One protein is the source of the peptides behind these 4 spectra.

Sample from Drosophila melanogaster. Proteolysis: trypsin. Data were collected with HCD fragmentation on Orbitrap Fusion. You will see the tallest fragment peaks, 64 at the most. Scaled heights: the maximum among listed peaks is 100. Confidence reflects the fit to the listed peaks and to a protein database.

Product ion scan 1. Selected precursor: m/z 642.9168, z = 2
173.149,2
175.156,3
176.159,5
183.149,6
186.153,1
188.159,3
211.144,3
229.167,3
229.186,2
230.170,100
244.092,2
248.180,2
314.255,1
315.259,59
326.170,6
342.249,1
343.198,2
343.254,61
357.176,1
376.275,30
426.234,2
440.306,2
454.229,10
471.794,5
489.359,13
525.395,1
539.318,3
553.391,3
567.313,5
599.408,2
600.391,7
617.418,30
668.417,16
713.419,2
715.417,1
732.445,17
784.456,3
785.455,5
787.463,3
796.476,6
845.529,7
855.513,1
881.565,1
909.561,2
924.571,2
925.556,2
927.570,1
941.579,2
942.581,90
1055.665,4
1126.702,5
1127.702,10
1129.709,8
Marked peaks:
* 183.149 = int PL-28
* 211.144 = int PL
* 230.170 = tag ion
* 244.092 = int DQ
* 315.259 = a(1)
* 326.170 = int PLD
* 343.254 = b(1)
* 357.176 = int LDQ
* 376.275 = y(1)
* 440.306 = b(2)
* 454.229 = int PLDQ
* 471.794 = y(6)^2+
* 489.359 = y(2)
* 525.395 = a(3)
* 553.391 = b(3)
* 567.313 = int PLDQI
* 599.408 = y(3)-18
* 600.391 = y(3)-17
* 617.418 = y(3)
* 668.417 = b(4)
* 715.417 = y(4)-17
* 732.445 = y(4)
* 796.476 = b(5)
* 845.529 = y(5)
* 881.565 = a(6)
* 909.561 = b(6)
* 924.571 = y(6)-18
* 925.556 = y(6)-17
* 942.581 = y(6)
Sequence: (tmt)-IPLDQIK(tmt)
Posterior probability: 99%

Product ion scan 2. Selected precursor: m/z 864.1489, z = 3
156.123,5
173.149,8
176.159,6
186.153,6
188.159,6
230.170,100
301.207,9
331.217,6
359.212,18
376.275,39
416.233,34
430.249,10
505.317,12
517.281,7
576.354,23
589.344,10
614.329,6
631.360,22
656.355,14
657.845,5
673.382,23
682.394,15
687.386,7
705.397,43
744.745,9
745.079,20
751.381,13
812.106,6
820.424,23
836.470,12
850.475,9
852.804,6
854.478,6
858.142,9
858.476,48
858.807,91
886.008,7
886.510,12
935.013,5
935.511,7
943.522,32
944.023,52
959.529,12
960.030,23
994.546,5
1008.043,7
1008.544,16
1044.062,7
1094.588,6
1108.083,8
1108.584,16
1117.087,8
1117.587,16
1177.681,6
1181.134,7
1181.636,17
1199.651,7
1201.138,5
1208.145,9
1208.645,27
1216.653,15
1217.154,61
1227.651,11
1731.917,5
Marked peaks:
* 230.170 = tag ion
* 331.217 = a(1)
* 359.212 = b(1)
* 376.275 = y(1)
* 430.249 = b(2)
* 505.317 = y(2)
* 517.281 = b(3)
* 576.354 = y(3)
* 589.344 = y(6)^2+
* 614.329 = b(10)^2+
* 656.355 = b(4)-17
* 657.845 = b(11)^2+
* 673.382 = b(4)
* 682.394 = y(8)^2+
* 687.386 = y(4)-18
* 705.397 = y(4)
* 744.745 = y(17)^3+
* 745.079 = y(17)^3+ isotope
* 820.424 = y(5)
* 858.142 = precursor-18^3+
* 858.476 = precursor-17^3+
* 858.807 = precursor-17^3+ isotope
* 886.008 = b(13)^2+
* 886.510 = b(13)^2+ isotope
* 935.013 = b(14)-17^2+
* 935.511 = b(14)-17^2+ isotope
* 943.522 = b(14)^2+
* 944.023 = b(14)^2+ isotope
* 959.529 = y(14)^2+
* 960.030 = y(14)^2+ isotope
* 1008.043 = b(15)^2+
* 1008.544 = b(15)^2+ isotope
* 1108.083 = b(17)^2+
* 1108.584 = b(17)^2+ isotope
* 1177.681 = y(6)
* 1199.651 = a(10)
* 1227.651 = b(10)
Sequence: (tmt)-EASRPASVAESVK(tmt)DEAEK(tmt)
Posterior probability: 99%

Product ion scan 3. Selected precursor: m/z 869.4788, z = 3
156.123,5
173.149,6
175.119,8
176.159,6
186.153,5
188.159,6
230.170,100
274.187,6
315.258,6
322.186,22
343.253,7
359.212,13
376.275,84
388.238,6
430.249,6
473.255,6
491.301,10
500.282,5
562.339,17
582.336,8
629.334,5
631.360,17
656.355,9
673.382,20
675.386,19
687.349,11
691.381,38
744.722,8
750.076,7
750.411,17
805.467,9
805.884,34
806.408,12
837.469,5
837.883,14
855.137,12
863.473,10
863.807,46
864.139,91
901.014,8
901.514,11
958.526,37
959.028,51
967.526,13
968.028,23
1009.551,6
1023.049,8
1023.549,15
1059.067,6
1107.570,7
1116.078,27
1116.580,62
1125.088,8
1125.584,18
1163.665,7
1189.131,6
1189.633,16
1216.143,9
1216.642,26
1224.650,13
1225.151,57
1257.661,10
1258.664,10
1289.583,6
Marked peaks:
* 230.170 = tag ion
* 359.212 = b(1)
* 376.275 = y(1)
* 430.249 = b(2)
* 491.301 = y(2)
* 562.339 = y(3)
* 582.336 = y(6)^2+
* 629.334 = b(10)^2+
* 656.355 = b(4)-17
* 673.382 = b(4)
* 675.386 = y(8)^2+
* 691.381 = y(4)
* 750.076 = y(17)^3+
* 750.411 = y(17)^3+ isotope
* 806.408 = y(5)
* 863.473 = precursor-18^3+
* 863.807 = precursor-17^3+
* 864.139 = precursor-17^3+ isotope
* 901.014 = b(13)^2+
* 901.514 = b(13)^2+ isotope
* 967.526 = y(14)^2+
* 968.028 = y(14)^2+ isotope
* 1023.049 = b(15)^2+
* 1023.549 = b(15)^2+ isotope
* 1107.570 = b(17)-17^2+
* 1116.078 = b(17)^2+
* 1116.580 = b(17)^2+ isotope
* 1163.665 = y(6)
* 1257.661 = b(10)
* 1258.664 = b(10) isotope
Sequence: (tmt)-EASRPTSVAESVK(tmt)DEADK(tmt)
Posterior probability: 99%

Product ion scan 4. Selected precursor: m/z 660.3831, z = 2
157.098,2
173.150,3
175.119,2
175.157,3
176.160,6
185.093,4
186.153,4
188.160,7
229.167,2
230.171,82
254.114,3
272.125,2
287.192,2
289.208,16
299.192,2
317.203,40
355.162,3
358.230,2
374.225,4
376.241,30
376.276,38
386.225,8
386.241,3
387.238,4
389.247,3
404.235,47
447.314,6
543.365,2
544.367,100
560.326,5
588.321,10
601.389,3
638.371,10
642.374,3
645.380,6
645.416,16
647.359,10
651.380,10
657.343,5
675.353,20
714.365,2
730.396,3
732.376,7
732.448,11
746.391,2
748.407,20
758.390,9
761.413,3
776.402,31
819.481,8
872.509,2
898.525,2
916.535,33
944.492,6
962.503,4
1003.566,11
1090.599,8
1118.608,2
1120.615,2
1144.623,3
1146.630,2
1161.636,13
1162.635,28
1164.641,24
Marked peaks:
* 157.098 = int SP-28
* 185.093 = int SP
* 230.171 = tag ion
* 254.114 = int SPS-18
* 272.125 = int SPS
* 289.208 = a(1)
* 317.203 = b(1)
* 376.241 = a(2)
* 376.276 = y(1)
* 386.225 = b(2)-18
* 404.235 = b(2)
* 447.314 = y(2)
* 544.367 = y(3)
* 560.326 = a(4)
* 588.321 = b(4)
* 645.416 = y(4)
* 647.359 = a(5)
* 651.380 = precursor-18^2+
* 657.343 = b(5)-18
* 675.353 = b(5)
* 732.448 = y(5)
* 748.407 = a(6)
* 758.390 = b(6)-18
* 776.402 = b(6)
* 819.481 = y(6)
* 898.525 = y(7)-18
* 916.535 = y(7)
* 944.492 = b(8)
* 1003.566 = y(8)
Sequence: (tmt)-SSPSSTPAK(tmt)
Posterior probability: 99%

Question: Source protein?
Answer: Microtubule-associated protein futsch (futsch, Q9W596).